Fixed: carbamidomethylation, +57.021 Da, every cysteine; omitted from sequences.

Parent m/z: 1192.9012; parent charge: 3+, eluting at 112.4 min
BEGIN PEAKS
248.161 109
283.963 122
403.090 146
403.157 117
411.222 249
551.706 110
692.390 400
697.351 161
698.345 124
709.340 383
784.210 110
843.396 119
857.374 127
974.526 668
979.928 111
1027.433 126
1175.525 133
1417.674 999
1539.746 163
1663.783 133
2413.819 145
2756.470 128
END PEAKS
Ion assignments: 248.16 -> y2, 411.22 -> y3, 692.39 -> y6, 974.53 -> y9, 1417.67 -> y13, 709.34 -> y13²⁺, 697.35 -> b8, 857.37 -> b9, 1539.75 -> b16
Peptide candidates:
#1 GDSGGPLICDGVLQGITSWGSTPCGEPNAPAIYTK with an M+1 precursor	60%
#2 other	40%
Precursor neutral mass: 3575.682 Da (M+1 peak)

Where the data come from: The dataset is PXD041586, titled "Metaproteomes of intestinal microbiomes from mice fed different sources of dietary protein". Experimental condition: strain: C57BL/6J; material: feces; treatment: 20% casein protein diet. Cleaved with trypsin. The instrument in this experiment was Q Exactive HF; ions were fragmented by HCD.